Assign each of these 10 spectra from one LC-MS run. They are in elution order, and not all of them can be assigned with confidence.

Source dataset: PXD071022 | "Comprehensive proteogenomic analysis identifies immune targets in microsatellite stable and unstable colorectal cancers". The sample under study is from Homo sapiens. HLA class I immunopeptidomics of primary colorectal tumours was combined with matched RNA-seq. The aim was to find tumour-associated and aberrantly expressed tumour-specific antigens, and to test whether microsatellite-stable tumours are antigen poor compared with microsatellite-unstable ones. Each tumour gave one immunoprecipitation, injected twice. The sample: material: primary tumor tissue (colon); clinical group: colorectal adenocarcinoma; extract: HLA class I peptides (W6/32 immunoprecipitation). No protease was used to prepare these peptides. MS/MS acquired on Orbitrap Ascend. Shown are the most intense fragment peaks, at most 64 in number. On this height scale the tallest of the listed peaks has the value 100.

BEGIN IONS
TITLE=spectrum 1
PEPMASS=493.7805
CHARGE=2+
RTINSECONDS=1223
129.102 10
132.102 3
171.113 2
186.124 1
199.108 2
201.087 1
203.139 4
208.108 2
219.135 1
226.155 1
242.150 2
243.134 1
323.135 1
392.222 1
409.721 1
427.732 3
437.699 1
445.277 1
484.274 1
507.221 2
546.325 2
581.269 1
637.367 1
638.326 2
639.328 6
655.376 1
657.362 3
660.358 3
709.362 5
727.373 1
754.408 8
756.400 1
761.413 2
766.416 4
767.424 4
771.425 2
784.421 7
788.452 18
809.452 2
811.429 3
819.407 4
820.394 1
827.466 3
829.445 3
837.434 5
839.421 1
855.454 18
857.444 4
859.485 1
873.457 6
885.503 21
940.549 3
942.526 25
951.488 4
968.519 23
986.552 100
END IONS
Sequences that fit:
1. TPKEKAEAL | 99%
Formula: C43H75N11O15
Error: +2.1 ppm
Bonds covered: 6 of 8
Protein: Proliferation marker protein Ki-67 (MKI67, P46013)
Location: 2426-2434
Species: Homo sapiens
Peaks accounted for: y1 132.102, a2 171.113, b2 199.108, y2 203.139, b6-H2O 637.367, b6 655.376, y6 660.358, b7-H2O 766.416, y7-NH3 771.425, b7 784.421, y7 788.452, a8 827.466, b8 855.454, y8 885.503, parent 986.552
Probably mixed in: QPNTTGKQL (2+, m/z 493.77): y4 445.277, y5 546.325, b7 727.373, y7 761.413

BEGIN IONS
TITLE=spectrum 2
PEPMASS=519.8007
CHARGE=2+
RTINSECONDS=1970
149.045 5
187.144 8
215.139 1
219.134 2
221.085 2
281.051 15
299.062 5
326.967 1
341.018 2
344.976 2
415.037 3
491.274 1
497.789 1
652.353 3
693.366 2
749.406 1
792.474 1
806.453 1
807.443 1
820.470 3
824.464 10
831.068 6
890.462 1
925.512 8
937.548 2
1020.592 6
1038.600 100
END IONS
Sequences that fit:
1. TLYRKSASL | 90%
Formula: C46H79N13O14
Error: -0.1 ppm
Bonds covered: 3 of 8
Protein: Nuclear receptor coactivator 7 (NCOA7, Q8NI08)
Location: 819-827
Species: Homo sapiens
Peaks accounted for: a2 187.144, b2 215.139, y2 219.134, a7 792.474, y7-H2O 806.453, y7-NH3 807.443, b7 820.470, y7 824.464, y8 937.548, parent 1038.600

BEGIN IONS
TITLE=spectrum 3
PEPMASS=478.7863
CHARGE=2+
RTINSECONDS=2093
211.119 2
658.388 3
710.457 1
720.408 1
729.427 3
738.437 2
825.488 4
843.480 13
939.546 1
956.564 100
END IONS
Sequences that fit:
1. ARAPSVRSL | 90%
Formula: C40H73N15O12
Error: +1.8 ppm
Bonds covered: 3 of 8
Protein: Plakophilin-3 (PKP3, Q9Y446)
Location: 276-284
Species: Homo sapiens
Peaks accounted for: b2-NH3 211.119, y6 658.388, y7 729.427, b7 738.437, parent 956.564

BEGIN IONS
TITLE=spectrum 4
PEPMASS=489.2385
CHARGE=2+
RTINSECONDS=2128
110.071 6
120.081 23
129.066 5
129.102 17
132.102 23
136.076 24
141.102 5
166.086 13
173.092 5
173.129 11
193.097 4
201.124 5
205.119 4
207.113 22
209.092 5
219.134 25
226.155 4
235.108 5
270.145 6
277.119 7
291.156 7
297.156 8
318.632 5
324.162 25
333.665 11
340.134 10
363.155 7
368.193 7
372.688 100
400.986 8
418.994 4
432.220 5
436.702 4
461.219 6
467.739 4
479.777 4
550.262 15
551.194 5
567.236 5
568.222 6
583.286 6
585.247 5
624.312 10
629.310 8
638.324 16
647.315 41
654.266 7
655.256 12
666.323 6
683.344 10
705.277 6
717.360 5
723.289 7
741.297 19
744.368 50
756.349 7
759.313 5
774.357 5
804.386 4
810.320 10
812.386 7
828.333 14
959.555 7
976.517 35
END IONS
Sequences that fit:
1. APAQSQTQF | 90%
Formula: C42H64N12O15
Error: +1.1 ppm
Bonds covered: 3 of 8
Protein: Zyxin (ZYX, Q15942)
Location: 214-222
Species: Homo sapiens
Peaks accounted for: imm(F) 120.081, a2 141.102, y1 166.086, y2-NH3 277.119, b4 368.193, b6 583.286, b7-H2O 666.323, b8 812.386

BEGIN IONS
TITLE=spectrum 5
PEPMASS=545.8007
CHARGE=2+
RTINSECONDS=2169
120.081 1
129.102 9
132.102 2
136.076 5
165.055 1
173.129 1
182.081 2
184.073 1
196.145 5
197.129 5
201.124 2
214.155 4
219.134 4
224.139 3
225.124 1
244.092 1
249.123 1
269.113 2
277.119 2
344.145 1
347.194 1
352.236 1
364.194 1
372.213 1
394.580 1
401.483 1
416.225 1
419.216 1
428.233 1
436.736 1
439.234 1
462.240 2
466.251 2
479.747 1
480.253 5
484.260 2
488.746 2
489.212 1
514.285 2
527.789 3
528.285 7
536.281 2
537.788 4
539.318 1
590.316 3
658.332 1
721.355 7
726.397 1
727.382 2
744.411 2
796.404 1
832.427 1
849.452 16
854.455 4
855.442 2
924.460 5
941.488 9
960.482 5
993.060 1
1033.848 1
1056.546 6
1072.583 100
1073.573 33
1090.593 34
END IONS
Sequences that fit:
1. QLKMKDQSL | 99%
Formula: C46H83N13O15S
Error: +1.5 ppm
Bonds covered: 6 of 8
Protein: Protein phosphatase 1 regulatory subunit 21 (PPP1R21, Q6ZMI0)
Location: 44-52
Species: Homo sapiens
Peaks accounted for: y1 132.102, y2-H2O 201.124, a2 214.155, y2 219.134, b2-H2O 224.139, b2-NH3 225.124, y3 347.194, b3-H2O 352.236, b6-NH3++ 364.194, y7-H2O++ 416.225, b7++ 436.736, b8++ 480.253, b4-NH3 484.260, y5 590.316, y6 721.355, b6-H2O 726.397, b6-NH3 727.382, b6 744.411, y7-NH3 832.427, y7 849.452, b7-H2O 854.455, b7-NH3 855.442, b8-H2O 941.488, parent 1090.593

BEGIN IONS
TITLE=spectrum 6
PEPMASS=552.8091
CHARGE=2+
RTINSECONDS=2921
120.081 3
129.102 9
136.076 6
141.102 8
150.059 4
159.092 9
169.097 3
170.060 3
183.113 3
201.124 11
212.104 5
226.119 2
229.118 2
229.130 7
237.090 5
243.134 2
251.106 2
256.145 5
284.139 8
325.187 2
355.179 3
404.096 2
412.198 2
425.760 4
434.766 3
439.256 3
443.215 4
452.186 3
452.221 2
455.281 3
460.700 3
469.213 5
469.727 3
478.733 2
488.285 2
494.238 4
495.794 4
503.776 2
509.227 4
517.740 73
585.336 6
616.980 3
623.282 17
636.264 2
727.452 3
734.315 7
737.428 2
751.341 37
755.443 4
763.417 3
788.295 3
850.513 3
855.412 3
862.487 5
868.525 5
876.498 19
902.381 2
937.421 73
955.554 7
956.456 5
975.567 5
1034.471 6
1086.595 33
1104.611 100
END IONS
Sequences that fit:
1. EVLERKISM | 90%
Formula: C47H85N13O15S
Error: +2.5 ppm
Bonds covered: 6 of 8
Protein: Phosphatase and actin regulator 4 (PHACTR4, Q8IZ21)
Location: 63-71
Species: Homo sapiens
Peaks accounted for: y1 150.059, a2 201.124, b2 229.118, y2 237.090, b7-H2O++ 425.760, b7++ 434.766, y8++ 488.285, b6-H2O 737.428, b6 755.443, y6 763.417, b7-H2O 850.513, b7 868.525, y7 876.498, b8 955.554, y8 975.567, parent 1104.611

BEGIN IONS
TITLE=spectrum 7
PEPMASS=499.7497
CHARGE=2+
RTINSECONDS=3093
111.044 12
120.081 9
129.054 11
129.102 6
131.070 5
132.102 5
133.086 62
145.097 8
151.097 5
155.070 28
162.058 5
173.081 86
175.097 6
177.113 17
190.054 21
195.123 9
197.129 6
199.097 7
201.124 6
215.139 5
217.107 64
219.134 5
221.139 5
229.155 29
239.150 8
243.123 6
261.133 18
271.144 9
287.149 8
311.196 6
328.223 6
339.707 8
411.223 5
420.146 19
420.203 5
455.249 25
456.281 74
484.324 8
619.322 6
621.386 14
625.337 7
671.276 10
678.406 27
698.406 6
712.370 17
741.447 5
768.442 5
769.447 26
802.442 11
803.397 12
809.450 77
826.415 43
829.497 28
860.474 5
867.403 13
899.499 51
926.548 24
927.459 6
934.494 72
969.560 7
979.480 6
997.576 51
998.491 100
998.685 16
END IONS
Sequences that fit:
1. [Acetyl]-M[Oxidation]MGHRPVL | 99%
Formula: C42H71N13O11S2
Error: +1.1 ppm
Bonds covered: 6 of 7
Protein: T-complex protein 1 subunit gamma (CCT3, P49368)
Location: 1-8
Species: Homo sapiens
Peaks accounted for: y1 132.102, a1 162.058, b1 190.054, y5++ 311.196, y3 328.223, y6++ 339.707, y4 484.324, y5 621.386, b5 671.276, y6 678.406, b7-CH4SO 803.397, y7 809.450, b7 867.403, parent 998.491

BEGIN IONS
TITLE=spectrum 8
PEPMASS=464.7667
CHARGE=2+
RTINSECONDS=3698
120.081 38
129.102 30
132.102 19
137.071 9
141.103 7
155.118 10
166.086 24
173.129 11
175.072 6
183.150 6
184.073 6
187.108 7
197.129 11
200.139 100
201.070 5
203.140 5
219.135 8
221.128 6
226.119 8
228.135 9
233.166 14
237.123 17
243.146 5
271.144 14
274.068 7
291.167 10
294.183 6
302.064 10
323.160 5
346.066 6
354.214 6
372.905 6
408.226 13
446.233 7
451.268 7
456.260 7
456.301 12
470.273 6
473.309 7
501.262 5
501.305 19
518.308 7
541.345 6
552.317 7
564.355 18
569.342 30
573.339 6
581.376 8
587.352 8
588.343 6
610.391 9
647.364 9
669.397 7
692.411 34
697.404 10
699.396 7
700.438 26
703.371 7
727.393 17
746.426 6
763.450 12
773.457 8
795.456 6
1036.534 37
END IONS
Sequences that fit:
1. KPGAPLQAF | 95%
Formula: C44H69N11O11
Error: +1.1 ppm
Bonds covered: 6 of 8
Protein: DENN domain-containing protein 1C (DENND1C, Q8IV53)
Location: 366-374
Species: Homo sapiens
Peaks accounted for: imm(F) 120.081, y1 166.086, internal PGA 226.119, y2 237.123, b4 354.214, b5 451.268, parent-NH3++ 456.260, b6 564.355, b7 692.411, y7 703.371, b8-NH3 746.426, b8 763.450

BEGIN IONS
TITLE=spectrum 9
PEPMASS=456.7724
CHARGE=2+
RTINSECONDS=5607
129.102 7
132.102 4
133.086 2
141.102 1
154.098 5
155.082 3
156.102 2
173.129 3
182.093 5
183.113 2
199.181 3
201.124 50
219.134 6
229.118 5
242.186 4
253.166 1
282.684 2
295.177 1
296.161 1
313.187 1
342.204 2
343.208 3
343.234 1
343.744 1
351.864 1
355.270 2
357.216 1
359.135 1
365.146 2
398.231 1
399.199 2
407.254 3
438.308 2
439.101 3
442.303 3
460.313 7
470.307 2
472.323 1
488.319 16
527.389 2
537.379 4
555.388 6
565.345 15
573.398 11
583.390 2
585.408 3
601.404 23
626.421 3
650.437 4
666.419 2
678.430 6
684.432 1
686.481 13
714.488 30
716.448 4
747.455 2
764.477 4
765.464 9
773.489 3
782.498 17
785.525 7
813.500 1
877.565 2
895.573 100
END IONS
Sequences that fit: no reliable match

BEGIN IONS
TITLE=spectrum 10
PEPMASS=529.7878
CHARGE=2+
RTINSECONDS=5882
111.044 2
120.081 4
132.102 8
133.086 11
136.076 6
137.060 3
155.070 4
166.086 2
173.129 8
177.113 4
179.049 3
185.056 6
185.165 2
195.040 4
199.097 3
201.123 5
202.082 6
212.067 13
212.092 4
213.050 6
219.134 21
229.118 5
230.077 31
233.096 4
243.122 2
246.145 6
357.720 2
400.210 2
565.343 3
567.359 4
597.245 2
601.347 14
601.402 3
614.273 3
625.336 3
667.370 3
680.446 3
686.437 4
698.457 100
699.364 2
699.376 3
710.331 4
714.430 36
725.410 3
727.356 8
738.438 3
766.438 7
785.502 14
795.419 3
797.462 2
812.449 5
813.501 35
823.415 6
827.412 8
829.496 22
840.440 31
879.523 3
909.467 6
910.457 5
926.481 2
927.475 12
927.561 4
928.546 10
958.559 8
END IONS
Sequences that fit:
1. DNMPRILSL | 99%
Formula: C45H79N13O14S
Error: +1.9 ppm
Bonds covered: 7 of 8
Protein: WD repeat-containing protein 91 (WDR91, A4D1P6)
Location: 493-501
Species: Homo sapiens
Peaks accounted for: y1 132.102, y2-H2O 201.123, a2 202.082, b2-H2O 212.067, b2-NH3 213.050, y2 219.134, b2 230.077, internal PRILS 567.359, b5-NH3 597.245, y5 601.402, b5 614.273, y6-H2O 680.446, y6 698.457, a6 699.364, b6-NH3 710.331, b6 727.356, a7 812.449, b7-NH3 823.415, y7 829.496, b7 840.440, b8-H2O 909.467, b8 927.475